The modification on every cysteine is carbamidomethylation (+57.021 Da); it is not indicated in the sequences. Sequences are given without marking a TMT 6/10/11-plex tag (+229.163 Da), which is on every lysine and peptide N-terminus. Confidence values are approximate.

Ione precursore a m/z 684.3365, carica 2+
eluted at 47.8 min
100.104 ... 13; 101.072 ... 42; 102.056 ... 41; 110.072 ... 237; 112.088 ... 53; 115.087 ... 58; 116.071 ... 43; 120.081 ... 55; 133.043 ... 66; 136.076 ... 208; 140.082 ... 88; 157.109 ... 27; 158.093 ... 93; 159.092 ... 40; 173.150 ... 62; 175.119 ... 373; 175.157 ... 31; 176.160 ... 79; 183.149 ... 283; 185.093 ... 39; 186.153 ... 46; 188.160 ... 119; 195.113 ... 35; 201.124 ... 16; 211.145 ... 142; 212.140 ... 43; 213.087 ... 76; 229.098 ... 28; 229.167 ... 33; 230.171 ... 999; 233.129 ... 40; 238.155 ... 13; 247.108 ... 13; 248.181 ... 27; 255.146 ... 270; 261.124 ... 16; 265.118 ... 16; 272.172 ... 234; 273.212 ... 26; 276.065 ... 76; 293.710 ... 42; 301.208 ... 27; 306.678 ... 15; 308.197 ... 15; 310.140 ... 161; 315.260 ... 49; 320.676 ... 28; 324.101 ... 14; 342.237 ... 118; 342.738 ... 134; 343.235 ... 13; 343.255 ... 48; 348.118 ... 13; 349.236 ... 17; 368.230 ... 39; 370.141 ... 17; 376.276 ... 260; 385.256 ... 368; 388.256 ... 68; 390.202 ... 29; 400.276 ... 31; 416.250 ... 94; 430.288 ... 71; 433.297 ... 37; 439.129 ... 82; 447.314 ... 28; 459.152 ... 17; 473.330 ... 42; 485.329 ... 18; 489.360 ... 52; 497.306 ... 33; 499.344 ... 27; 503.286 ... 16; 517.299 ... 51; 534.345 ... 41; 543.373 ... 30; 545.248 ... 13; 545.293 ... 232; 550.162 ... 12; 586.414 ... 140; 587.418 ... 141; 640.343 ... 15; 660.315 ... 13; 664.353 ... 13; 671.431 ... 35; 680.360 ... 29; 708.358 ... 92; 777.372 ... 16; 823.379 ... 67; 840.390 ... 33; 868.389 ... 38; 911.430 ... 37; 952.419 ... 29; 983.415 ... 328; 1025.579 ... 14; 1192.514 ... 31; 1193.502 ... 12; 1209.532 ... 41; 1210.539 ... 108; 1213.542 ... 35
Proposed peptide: WEYCDIPR, probability 99%
Modified residues: only the fixed ones | Theoretical neutral mass: 1366.6543 Da | Share of listed intensity explained: 50% | Cleavages seen: 7 of 7 | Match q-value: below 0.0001 | From protein: Plasminogen (Plg, P20918) | Location: 254-261 | Taxon: Mus musculus | Order not shown by the fragments: none
Ion assignments:
  102.056 imm. E
  112.088 imm. R-NH3
  133.043 imm. C(cam)
  136.076 imm. Y
  157.109 y1-H2O
  158.093 y1-NH3
  159.092 imm. W
  175.119 y1
  230.171 intact tag
  255.146 y2-NH3
  272.172 y2
  368.230 y3-NH3
  385.256 y3
  388.256 a1
  416.250 b1
  439.129 int(YCD)
  517.299 a2
  545.293 b2
  660.315 y5
  680.360 a3
  708.358 b3
  823.379 y6
  840.390 a4
  868.389 b4
  952.419 y7
  983.415 b5

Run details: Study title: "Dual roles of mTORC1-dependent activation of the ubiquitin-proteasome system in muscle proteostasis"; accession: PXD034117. Sample: Mus musculus. Digest: trypsin. Mass spectrometer: Q Exactive HF.